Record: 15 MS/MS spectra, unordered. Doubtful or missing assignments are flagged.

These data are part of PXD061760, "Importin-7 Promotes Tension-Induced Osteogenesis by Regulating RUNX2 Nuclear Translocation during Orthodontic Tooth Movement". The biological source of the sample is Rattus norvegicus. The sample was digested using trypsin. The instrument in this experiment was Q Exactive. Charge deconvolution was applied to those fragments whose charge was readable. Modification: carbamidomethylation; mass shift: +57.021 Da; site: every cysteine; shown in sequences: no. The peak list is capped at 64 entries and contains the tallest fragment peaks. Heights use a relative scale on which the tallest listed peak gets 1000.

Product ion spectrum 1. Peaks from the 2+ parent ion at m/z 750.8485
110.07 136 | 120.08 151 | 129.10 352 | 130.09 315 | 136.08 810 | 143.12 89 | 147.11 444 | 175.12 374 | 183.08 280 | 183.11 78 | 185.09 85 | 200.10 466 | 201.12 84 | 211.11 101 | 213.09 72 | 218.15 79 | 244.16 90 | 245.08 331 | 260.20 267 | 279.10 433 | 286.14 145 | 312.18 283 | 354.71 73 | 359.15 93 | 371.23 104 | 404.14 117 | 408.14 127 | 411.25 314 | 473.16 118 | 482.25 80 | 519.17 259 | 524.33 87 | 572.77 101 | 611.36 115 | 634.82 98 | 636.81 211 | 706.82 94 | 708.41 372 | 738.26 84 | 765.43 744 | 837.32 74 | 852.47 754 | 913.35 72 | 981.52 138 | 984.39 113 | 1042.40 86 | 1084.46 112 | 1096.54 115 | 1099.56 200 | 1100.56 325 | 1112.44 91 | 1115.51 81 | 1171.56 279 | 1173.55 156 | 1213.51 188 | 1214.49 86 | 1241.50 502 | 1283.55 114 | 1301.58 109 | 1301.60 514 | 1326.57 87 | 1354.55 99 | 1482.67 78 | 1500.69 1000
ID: AQEGGGSEVFQELK + a sodium ion in place of a proton (+21.982 Da) (site open)
Estimated confidence: uncertain
Competing matches: -
Ions assigned: p at 1500.69 | y12 at 1301.60 | b12 at 1241.50 | b2 at 200.10 | y1 at 147.11 | y1-H2O at 129.10 | y1-NH3 at 130.09 | b2-NH3 at 183.08 | y2 at 260.20 | a12 at 1213.51 | immonium F at 120.08 | b10 at 984.39 | y3-H2O at 371.23 | y13-NH3^2+ at 706.82 | b8 at 738.26 | b9 at 837.32

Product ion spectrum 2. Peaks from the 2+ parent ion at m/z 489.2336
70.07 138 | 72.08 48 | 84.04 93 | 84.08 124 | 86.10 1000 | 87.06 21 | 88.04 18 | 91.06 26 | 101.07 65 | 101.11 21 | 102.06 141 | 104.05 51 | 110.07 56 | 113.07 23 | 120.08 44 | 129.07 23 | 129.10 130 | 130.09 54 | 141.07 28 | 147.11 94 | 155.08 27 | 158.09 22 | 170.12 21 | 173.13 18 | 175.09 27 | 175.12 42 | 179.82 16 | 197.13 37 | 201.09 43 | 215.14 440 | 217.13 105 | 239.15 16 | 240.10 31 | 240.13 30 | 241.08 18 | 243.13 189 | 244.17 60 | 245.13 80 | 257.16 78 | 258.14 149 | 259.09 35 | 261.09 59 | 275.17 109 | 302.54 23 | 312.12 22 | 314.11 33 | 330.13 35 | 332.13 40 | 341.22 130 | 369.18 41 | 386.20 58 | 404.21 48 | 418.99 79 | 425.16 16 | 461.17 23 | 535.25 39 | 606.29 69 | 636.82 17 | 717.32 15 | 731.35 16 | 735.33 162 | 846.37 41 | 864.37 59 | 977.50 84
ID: LEEAMEQK
Estimated confidence: secure
Competing matches: -
Molecular formula: C40H68N10O16S
Monoisotopic mass: 976.4535 Da
Precursor error: -0.9 ppm
From protein: Myosin-9 (Myh9, Q62812)
Ions assigned: immonium L/I at 86.10 | a2 at 215.14 | b2 at 243.13 | y6 at 735.33 | y2-NH3 at 258.14 | immonium E at 102.06 | y1-H2O at 129.10 | immonium K-NH3 at 84.08 | y2 at 275.17 | y1 at 147.11 | immonium E-H2O at 84.04 | y2-H2O at 257.16 | y5 at 606.29 | immonium Q at 101.07 | y7 at 864.37 | int ME at 261.09 | y3-H2O at 386.20 | y1-NH3 at 130.09 | immonium M at 104.05 | y3 at 404.21 | int EA at 201.09 | y7-H2O at 846.37 | int EAM at 332.13 | y4 at 535.25 | int EE at 259.09 | int EEA at 330.13 | int EAM-H2O at 314.11 | int EEAM at 461.17 | int EEA-H2O at 312.12 | immonium K at 101.11 | int EE-H2O at 241.08 | y6-H2O at 717.32

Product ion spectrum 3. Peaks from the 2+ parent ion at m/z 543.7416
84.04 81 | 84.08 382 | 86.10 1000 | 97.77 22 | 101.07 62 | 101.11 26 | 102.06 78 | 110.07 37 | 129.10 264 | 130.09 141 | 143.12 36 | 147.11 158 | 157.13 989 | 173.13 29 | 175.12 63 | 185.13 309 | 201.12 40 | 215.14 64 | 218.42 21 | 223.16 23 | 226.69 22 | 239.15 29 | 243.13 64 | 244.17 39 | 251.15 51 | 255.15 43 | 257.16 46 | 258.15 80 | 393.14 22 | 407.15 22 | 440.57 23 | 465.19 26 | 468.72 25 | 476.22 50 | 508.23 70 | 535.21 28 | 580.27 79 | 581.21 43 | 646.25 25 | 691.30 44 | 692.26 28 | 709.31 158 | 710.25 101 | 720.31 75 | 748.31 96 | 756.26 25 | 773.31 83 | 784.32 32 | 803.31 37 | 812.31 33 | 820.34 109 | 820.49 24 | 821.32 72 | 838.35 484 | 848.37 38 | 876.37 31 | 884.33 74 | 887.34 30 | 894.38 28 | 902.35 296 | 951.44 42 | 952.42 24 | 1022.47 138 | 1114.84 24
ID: ALEEAM(ox)EQK plus a sodium ion in place of a proton (+21.982 Da), site not determined
Estimated confidence: probable
Competing matches: -
From protein: Myosin-9 (Myh9, Q62812)
Ions assigned: immonium L/I at 86.10 | a2 at 157.13 | y7-CH4SO at 838.35 | immonium K-NH3 at 84.08 | b2 at 185.13 | y7 at 902.35 | y1-H2O at 129.10 | y1 at 147.11 | y6-CH4SO at 709.31 | y1-NH3 at 130.09 | b7-CH4SO at 748.31 | y6 at 773.31 | immonium E-H2O at 84.04 | y2-NH3 at 258.15 | immonium E at 102.06 | y7-H2O at 884.33 | y8^2+ at 508.23 | int LE-CO at 215.14 | int LE at 243.13 | immonium Q at 101.07 | y8-CH4SO^2+ at 476.22 | y2-H2O at 257.16 | y8-CH4SO at 951.44 | b7 at 812.31 | b8-CH4SO at 876.37 | immonium K at 101.11 | b4 at 465.19

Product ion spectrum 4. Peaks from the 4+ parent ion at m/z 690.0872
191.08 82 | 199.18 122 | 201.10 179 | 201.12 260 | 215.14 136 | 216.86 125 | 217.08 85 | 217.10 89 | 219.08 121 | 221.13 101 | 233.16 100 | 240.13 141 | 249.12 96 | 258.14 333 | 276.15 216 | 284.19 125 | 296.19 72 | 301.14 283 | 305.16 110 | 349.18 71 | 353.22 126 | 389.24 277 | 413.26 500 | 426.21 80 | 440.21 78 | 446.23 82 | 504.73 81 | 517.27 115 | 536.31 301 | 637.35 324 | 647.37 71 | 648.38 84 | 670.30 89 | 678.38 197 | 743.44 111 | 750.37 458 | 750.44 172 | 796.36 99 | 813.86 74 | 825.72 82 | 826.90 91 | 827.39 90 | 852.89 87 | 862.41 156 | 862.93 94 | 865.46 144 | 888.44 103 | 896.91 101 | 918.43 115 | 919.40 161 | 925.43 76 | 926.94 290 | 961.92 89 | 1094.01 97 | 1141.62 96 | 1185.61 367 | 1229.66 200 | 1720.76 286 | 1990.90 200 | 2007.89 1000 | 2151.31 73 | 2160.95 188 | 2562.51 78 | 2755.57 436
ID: GIISILDEECLRPGEATDLTFLEK and a calcium ion in place of two protons (+37.947 Da), position not fixed by the fragments
Estimated confidence: uncertain
Competing matches: -
Ions assigned: b18 at 2007.89 | b7 at 750.37 | y2-H2O at 258.14 | y5 at 637.35 | y4 at 536.31 | b15 at 1720.76 | y3 at 389.24 | y2 at 276.15 | y18 at 2160.95 | y6 at 750.44 | y7 at 865.46 | b4-H2O at 353.22 | b3 at 284.19

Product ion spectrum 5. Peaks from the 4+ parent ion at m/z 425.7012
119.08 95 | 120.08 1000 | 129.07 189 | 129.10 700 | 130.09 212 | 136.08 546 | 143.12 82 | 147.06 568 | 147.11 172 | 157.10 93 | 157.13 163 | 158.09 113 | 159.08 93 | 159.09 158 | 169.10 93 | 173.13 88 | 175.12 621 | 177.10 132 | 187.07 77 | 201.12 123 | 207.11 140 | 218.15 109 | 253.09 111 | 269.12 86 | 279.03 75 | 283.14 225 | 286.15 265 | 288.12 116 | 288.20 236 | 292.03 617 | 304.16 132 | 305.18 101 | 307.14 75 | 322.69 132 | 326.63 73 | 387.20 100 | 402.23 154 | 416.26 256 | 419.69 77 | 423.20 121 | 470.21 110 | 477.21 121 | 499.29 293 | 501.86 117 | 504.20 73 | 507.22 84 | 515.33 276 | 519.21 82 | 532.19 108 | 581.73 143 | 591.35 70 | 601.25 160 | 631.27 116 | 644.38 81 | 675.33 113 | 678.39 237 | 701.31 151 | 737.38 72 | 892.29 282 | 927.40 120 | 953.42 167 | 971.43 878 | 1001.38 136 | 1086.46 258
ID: LKGEATVSFDDPPSAK with a calcium ion in place of two protons (+37.947 Da) (unlocalised)
Estimated confidence: favoured
Competing matches: -
Ions assigned: immonium F at 120.08 | y1-H2O at 129.10 | b5 at 499.29 | y1-NH3 at 130.09 | y1 at 147.11 | b11^2+ at 601.25 | y4 at 402.23 | y9 at 1001.38 | y2-NH3 at 201.12 | y2 at 218.15 | y3 at 305.18 | y6^2+ at 326.63

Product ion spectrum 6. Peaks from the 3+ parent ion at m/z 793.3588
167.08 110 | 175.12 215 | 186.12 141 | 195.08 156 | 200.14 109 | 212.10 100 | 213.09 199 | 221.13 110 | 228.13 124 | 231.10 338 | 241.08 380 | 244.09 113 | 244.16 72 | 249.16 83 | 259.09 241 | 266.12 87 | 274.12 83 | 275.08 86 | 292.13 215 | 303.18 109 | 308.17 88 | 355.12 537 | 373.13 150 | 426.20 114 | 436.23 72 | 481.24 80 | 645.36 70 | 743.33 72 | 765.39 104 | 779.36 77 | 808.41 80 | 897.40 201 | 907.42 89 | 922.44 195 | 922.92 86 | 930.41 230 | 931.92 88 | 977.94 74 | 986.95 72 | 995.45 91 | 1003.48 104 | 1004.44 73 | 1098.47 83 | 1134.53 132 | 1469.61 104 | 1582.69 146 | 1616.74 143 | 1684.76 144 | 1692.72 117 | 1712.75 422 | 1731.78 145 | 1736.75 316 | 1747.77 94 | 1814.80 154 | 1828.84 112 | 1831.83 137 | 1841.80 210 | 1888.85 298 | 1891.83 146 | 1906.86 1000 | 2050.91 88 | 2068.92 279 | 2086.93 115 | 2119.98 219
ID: EENVGLHQTLDQTLNELNCI plus a calcium ion in place of two protons (+37.947 Da), site not determined
Estimated confidence: uncertain
Competing matches: -
Ions assigned: y16 at 1906.86 | b3-H2O at 355.12 | b2-H2O at 241.08 | a2 at 231.10 | y14 at 1736.75 | y16-H2O at 1888.85 | b18-H2O at 2068.92 | b2 at 259.09 | b16^2+ at 930.41 | y18 at 2119.98 | y2 at 292.13 | b16-H2O at 1841.80 | b3 at 373.13 | y15-H2O at 1831.83 | int LN at 228.13 | b18 at 2086.93 | int EN at 244.09 | int LN-CO at 200.14 | y17^2+ at 1003.48 | b8 at 907.42 | int GLH at 308.17 | int HQ at 266.12 | int NC at 275.08 | y2-H2O at 274.12 | b7 at 779.36 | b17-H2O^2+ at 977.94 | int GLHQ at 436.23 | b17^2+ at 986.95

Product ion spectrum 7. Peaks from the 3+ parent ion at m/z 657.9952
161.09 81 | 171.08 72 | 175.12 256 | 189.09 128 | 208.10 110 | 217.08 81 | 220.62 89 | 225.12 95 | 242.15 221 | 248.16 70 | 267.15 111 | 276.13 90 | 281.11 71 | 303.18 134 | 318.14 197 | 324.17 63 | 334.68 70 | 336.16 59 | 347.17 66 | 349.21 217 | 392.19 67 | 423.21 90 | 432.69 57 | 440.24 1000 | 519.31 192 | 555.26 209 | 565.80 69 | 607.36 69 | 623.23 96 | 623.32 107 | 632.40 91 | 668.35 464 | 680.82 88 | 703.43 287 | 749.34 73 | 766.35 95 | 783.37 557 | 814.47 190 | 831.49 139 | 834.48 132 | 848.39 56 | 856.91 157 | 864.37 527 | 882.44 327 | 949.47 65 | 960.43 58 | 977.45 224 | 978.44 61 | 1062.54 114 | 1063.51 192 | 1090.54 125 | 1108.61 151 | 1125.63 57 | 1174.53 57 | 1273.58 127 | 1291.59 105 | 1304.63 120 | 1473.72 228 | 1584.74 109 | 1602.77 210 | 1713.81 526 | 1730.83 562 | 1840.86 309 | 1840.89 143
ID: LQQELDDLLVDLDHQR with a sodium ion in place of a proton (+21.982 Da) (unlocalised)
Estimated confidence: probable
Competing matches: -
From protein: Myosin-9 (Myh9, Q62812)
Ions assigned: y3 at 440.24 | y14 at 1730.83 | y6 at 783.37 | b7 at 864.37 | y14-NH3 at 1713.81 | y5 at 668.35 | y7 at 882.44 | y1 at 175.12 | y12 at 1473.72 | b8 at 977.45 | b2 at 242.15 | y13 at 1602.77 | y4 at 555.26 | y14-H2O^2+ at 856.91 | y9 at 1108.61 | y15-H2O at 1840.89 | y2 at 303.18 | b9 at 1090.54 | b11 at 1304.63 | a9 at 1062.54 | y10^2+ at 623.32 | y6-NH3 at 766.35 | b2-NH3 at 225.12 | y3-NH3 at 423.21 | y3^2+ at 220.62 | y11^2+ at 680.82 | y5^2+ at 334.68 | y6^2+ at 392.19 | b8-NH3 at 960.43

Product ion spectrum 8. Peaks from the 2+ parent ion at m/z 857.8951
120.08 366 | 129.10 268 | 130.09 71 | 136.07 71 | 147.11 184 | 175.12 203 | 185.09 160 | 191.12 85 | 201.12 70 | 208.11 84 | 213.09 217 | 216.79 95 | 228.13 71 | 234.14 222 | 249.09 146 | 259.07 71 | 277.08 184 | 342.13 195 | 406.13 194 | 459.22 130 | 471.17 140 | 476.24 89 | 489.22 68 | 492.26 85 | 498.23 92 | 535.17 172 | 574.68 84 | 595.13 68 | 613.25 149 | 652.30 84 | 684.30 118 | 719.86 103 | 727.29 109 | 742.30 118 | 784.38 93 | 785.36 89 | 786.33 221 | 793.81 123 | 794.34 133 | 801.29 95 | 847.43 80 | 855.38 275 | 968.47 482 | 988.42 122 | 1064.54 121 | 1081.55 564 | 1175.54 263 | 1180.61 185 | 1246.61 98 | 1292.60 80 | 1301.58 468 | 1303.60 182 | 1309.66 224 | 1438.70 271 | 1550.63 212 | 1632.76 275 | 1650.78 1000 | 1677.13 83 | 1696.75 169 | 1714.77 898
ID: M(ox)EEEVLLLEDQNSK plus a sodium ion in place of a proton (+21.982 Da), site not determined
Estimated confidence: probable
Competing matches: -
From protein: Myosin-10 (Myh10, Q9JLT0)
Ions assigned: p at 1714.77 | y9 at 1081.55 | y8 at 968.47 | y7 at 855.38 | y12 at 1438.70 | y1-H2O at 129.10 | b10-CH4SO at 1175.54 | y11 at 1309.66 | y2 at 234.14 | b2-CH4SO at 213.09 | b3-CH4SO at 342.13 | b3 at 406.13 | y10 at 1180.61 | b2 at 277.08 | y1 at 147.11 | b11-CH4SO at 1303.60 | b4 at 535.17 | y5 at 613.25 | a2 at 249.09 | b4-CH4SO at 471.17 | y4-NH3 at 459.22 | y6 at 742.30 | y12^2+ at 719.86 | y13^2+ at 784.38 | y4 at 476.24 | b2-H2O at 259.07 | y1-NH3 at 130.09

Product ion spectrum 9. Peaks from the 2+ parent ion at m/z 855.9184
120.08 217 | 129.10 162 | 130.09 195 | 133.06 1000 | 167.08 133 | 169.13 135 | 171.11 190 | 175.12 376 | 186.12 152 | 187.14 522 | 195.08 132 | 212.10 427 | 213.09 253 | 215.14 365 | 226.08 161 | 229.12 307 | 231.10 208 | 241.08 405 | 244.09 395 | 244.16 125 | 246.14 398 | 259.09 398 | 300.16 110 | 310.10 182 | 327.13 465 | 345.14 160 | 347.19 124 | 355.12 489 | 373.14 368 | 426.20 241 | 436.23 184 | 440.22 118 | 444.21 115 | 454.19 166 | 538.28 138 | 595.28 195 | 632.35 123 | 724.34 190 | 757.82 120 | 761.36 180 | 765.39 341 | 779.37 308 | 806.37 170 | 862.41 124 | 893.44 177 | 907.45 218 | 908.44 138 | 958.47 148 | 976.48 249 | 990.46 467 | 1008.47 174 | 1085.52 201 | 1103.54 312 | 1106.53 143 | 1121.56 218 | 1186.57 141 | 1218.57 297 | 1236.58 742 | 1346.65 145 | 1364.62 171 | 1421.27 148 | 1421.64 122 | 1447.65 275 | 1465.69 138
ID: EENVGLHQTLDQTLN
Estimated confidence: secure
Competing matches: -
Molecular formula: C71H115N21O28
Monoisotopic mass: 1709.8220 Da
Precursor error: +0.1 ppm
From protein: Tropomyosin alpha-4 chain (Tpm4, P09495)
Ions assigned: y1 at 133.06 | b11 at 1236.58 | int TL-CO at 187.14 | b3-H2O at 355.12 | b9-H2O at 990.46 | b2-H2O at 241.08 | b2 at 259.09 | y2 at 246.14 | int EN at 244.09 | b3 at 373.14 | int TL at 215.14 | b10-H2O at 1103.54 | b7 at 779.37 | y2-NH3 at 229.12 | b11-H2O at 1218.57 | b10 at 1121.56 | a2 at 231.10 | int GL at 171.11 | b13-H2O^2+ at 724.34 | int GLHQ at 436.23 | b7-H2O at 761.36 | b9 at 1008.47 | b4-H2O at 454.19 | int EN-H2O at 226.08 | a3 at 345.14 | b13 at 1465.69 | y3 at 347.19

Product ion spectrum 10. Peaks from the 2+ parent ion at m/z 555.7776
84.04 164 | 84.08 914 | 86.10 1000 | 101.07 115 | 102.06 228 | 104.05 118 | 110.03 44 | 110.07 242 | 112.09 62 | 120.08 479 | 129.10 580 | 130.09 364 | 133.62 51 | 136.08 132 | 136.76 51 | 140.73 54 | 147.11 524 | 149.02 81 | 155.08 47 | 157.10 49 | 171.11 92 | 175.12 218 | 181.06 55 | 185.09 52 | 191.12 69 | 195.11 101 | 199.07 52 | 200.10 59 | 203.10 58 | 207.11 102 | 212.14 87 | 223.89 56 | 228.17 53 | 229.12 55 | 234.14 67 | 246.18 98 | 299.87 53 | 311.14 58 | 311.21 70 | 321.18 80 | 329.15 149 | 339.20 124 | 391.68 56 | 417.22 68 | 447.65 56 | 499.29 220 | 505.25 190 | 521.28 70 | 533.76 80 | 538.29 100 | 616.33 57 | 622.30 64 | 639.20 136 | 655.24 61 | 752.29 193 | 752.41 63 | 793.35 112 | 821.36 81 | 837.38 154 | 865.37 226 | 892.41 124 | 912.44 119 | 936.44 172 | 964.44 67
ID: TPCEEILVK with a sodium ion in place of a proton (+21.982 Da); the site is not settled
Estimated confidence: probable
Competing matches: -
Ions assigned: immonium L/I at 86.10 | immonium K-NH3 at 84.08 | y1-H2O at 129.10 | y1 at 147.11 | y1-NH3 at 130.09 | immonium E at 102.06 | b7 at 865.37 | b6 at 752.29 | y8^2+ at 505.25 | a8 at 936.44 | immonium E-H2O at 84.04 | a7 at 837.38 | b5 at 639.20 | y7 at 912.44 | y2 at 246.18 | a2 at 171.11 | b8 at 964.44 | y6 at 752.41 | y2-H2O at 228.17

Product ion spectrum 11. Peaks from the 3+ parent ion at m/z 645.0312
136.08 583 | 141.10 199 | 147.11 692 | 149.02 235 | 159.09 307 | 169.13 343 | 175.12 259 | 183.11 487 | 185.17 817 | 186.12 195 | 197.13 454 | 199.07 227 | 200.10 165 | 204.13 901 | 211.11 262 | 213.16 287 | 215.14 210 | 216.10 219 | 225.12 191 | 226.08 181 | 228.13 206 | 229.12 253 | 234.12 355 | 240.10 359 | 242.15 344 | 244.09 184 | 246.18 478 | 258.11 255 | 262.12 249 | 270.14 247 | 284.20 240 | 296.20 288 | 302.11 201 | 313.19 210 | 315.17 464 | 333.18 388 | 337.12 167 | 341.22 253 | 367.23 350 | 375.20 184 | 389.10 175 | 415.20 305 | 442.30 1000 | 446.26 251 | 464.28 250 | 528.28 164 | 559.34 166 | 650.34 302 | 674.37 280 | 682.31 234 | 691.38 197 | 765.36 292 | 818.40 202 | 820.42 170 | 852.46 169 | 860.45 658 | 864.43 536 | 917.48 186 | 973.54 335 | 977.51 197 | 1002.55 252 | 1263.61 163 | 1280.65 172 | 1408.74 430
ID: VLQALGSEPIQYAVPVVK and a sodium ion in place of a proton (+21.982 Da), position not fixed by the fragments
Estimated confidence: uncertain
Competing matches: -
Ions assigned: y4 at 442.30 | a2 at 185.17 | y1 at 147.11 | immonium Y at 136.08 | y2 at 246.18 | y13 at 1408.74 | int AVPV at 367.23 | int ALG at 242.15 | int VPV at 296.20 | b2 at 213.16 | b3 at 341.22 | int LQA at 313.19 | b9 at 917.48 | b8 at 820.42 | y16-NH3^2+ at 852.46

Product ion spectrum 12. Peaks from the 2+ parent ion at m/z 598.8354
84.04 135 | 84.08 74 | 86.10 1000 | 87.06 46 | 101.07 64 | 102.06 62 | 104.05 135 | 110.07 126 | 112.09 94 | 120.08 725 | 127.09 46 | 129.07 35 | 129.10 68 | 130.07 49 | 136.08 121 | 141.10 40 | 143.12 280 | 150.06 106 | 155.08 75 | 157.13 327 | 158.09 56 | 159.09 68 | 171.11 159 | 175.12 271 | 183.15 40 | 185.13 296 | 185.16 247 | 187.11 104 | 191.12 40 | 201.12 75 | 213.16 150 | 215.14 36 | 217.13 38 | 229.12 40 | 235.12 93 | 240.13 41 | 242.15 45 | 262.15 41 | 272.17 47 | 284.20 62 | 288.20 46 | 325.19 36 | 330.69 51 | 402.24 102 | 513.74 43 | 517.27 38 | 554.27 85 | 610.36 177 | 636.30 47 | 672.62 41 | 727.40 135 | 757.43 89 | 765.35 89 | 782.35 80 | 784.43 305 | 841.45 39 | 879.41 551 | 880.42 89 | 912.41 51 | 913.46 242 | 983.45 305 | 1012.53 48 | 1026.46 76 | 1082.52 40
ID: ALVEGPLN(deam)NLR
Estimated confidence: probable
Competing matches: -
Molecular formula: C52H89N15O17
Monoisotopic mass: 1195.6561 Da
Precursor error: +0.1 ppm
From protein: Regulator of nonsense transcripts 1 (Upf1, A0A0U1RS25)
Ions assigned: immonium L/I at 86.10 | a2 at 157.13 | y7 at 784.43 | b2 at 185.13 | y1 at 175.12 | y8 at 913.46 | y6 at 727.40 | immonium E-H2O at 84.04 | y3 at 402.24 | immonium R-NH3 at 112.09 | immonium E at 102.06 | b3 at 284.20 | y1-NH3 at 158.09 | y9 at 1012.53 | y2 at 288.20 | immonium N at 87.06 | y4 at 517.27

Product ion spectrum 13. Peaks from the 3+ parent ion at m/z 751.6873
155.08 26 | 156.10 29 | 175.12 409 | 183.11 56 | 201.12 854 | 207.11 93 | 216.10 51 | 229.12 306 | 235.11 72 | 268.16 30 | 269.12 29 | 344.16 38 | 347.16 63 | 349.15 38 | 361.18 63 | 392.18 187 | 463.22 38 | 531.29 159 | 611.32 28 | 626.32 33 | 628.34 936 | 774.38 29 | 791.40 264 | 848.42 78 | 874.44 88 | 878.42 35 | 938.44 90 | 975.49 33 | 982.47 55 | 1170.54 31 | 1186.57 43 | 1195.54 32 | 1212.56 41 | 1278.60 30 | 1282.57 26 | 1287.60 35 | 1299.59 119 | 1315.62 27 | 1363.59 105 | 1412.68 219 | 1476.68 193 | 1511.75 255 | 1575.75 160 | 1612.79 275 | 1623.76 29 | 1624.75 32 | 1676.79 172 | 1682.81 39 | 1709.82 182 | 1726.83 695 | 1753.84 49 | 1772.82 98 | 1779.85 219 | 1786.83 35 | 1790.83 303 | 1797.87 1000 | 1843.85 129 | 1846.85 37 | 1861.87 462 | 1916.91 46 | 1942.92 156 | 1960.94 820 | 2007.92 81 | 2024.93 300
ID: no confident match

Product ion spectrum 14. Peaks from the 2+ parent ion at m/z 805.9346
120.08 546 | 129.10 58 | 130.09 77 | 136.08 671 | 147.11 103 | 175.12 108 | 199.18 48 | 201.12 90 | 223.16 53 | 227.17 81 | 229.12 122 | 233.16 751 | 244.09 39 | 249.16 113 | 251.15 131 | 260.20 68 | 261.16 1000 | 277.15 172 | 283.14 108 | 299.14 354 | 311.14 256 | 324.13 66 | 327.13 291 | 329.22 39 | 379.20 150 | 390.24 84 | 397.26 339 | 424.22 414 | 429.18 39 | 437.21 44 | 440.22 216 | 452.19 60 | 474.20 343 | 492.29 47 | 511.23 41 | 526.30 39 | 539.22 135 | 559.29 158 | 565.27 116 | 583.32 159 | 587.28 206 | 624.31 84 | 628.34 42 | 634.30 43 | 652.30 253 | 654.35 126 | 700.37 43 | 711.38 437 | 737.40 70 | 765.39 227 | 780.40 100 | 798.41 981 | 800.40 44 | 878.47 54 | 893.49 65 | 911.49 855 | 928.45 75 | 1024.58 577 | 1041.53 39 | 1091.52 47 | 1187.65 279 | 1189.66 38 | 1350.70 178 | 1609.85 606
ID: IFYYLLSGAGEHLK
Estimated confidence: secure
Competing matches: -
Molecular formula: C78H115N17O20
Monoisotopic mass: 1609.8504 Da
Precursor error: +2.6 ppm
Ions assigned: b2 at 261.16 | y8 at 798.41 | y9 at 911.49 | a2 at 233.16 | immonium Y at 136.08 | y10 at 1024.58 | immonium F at 120.08 | y7 at 711.38 | b3 at 424.22 | int YY-CO at 299.14 | int FYY at 474.20 | y3 at 397.26 | int YY at 327.13 | y11 at 1187.65 | int FY at 311.14 | int YYL at 440.22 | b4 at 587.28 | y12 at 1350.70 | int YL at 277.15 | y5 at 583.32 | a4 at 559.29 | int HL at 251.15 | y6 at 654.35 | int YL-CO at 249.16 | int FY-CO at 283.14 | y1 at 147.11 | y8-H2O at 780.40 | int LS at 201.12 | int YLL at 390.24 | int LL at 227.17 | y1-NH3 at 130.09 | y2 at 260.20 | int GEH at 324.13 | y9-H2O at 893.49 | y1-H2O at 129.10 | int HL-CO at 223.16 | int LL-CO at 199.18 | int GEHL at 437.21 | b5 at 700.37 | y4 at 526.30

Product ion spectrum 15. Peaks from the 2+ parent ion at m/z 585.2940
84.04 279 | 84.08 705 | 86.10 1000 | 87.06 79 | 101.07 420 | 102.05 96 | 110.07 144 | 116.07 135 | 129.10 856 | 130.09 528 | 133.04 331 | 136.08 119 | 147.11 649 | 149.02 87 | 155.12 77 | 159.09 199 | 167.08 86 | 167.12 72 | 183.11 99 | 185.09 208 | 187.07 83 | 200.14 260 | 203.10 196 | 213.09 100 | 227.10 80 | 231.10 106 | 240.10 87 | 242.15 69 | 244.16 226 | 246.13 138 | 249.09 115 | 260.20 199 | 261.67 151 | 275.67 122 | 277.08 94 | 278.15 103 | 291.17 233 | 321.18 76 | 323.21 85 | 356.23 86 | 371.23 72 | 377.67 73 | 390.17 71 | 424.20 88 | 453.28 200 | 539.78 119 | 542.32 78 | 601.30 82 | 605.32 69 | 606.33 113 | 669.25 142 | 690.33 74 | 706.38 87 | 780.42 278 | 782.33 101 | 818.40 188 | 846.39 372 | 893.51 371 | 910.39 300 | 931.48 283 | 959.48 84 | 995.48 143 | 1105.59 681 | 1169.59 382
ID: M(ox)EIQEIQLK, carrying a sodium ion in place of a proton (+21.982 Da) at an undetermined site
Estimated confidence: favoured
Competing matches: M(ox)ELQEIQLK with a sodium ion in place of a proton (+21.982 Da); the site is not settled (outside chance)
These differ only by I and L, which have the same mass.
Ions assigned (first sequence): immonium L/I at 86.10 | y1-H2O at 129.10 | immonium K-NH3 at 84.08 | y1 at 147.11 | y1-NH3 at 130.09 | immonium Q at 101.07 | p at 1169.59 | b7-CH4SO at 846.39 | y7 at 893.51 | b7 at 910.39 | immonium E-H2O at 84.04 | y6 at 780.42 | y2 at 260.20 | b5 at 669.25 | a2 at 249.09 | b6 at 782.33 | b2-CH4SO at 213.09 | immonium E at 102.05 | b2 at 277.08 | b8-CH4SO at 959.48 | y3-NH3 at 371.23 | b3 at 390.17